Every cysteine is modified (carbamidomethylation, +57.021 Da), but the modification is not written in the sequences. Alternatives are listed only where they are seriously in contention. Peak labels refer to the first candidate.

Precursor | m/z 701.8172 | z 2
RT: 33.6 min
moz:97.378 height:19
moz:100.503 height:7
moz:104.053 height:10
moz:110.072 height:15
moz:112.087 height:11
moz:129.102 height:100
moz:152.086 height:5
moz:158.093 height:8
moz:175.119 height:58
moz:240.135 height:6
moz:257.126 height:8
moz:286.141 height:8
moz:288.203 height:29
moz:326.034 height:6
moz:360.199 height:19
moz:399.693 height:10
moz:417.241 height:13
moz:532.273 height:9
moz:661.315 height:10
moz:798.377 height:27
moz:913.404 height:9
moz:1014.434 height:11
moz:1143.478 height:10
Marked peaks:
mz,ion
175.119,y1
288.203,y2
798.377,y6
110.072,Imm-H
417.241,y3
112.087,Imm-R-NH3
1014.434,y8
661.315,y5
399.693,y6++
1143.478,y9
104.053,Imm-M
913.404,y7
532.273,y4
158.093,y1-NH3
Match: MKETDHEDELR
Confidence: 90%
Alternatives: KMETDHEDELR - 10%
The peaks leave doubt about the order of one residue pair.
PTMs: none
Chemical formula: C56H91N17O23S
Theoretical neutral mass: 1401.6194 Da
Precursor error: +0.3 ppm
Intensity explained: 56%
Cleavages seen: 9 of 10
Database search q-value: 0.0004
From protein: Calmodulin (P04352)
Order not fixed by the main ion series: M1-K2

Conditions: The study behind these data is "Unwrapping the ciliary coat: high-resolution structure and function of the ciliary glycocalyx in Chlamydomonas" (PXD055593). Sampled organism(s): Chlamydomonas reinhardtii. Experimental condition: strain: M32; genotype: wild type; material: isolated cilia. Digestion was done with trypsin. Setup: Q Exactive HF, HCD.